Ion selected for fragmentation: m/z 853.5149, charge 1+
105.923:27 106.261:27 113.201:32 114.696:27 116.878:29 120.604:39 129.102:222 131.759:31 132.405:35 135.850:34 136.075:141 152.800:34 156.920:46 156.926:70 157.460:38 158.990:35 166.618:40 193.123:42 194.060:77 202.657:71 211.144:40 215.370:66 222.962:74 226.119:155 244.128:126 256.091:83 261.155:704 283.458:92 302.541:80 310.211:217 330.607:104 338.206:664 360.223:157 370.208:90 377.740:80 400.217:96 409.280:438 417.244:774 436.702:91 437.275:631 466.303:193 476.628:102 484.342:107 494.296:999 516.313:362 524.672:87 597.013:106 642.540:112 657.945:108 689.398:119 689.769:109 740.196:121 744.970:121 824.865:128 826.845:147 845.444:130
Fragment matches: 129.102: y1-H2O, 261.155: y2, 310.211: a3, 338.206: b3, 360.223: y3, 370.208: internal-VGVN, 400.217: y4-NH3, 409.280: a4, 417.244: y4, 437.275: b4, 466.303: a5, 494.296: b5, 516.313: y5, 689.398: b7-H2O
Peptide candidates:
#1 (pyro)-QLIVGVNK, 0.80
#2 (pyro)-QILVGVNK, 0.20
Observed mass: 852.508 Da

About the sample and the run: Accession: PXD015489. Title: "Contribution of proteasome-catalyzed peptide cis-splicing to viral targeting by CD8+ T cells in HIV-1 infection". Organism(s): Homo sapiens. Sample conditions: strain: C8166; material: T cell line cells; treatment: HIV-1 IIIB infection; extract: HLA class I-bound peptides (W6/32 immunoprecipitation). Digestion: none; peptides measured without protease treatment. These spectra were measured on Orbitrap Fusion Lumos.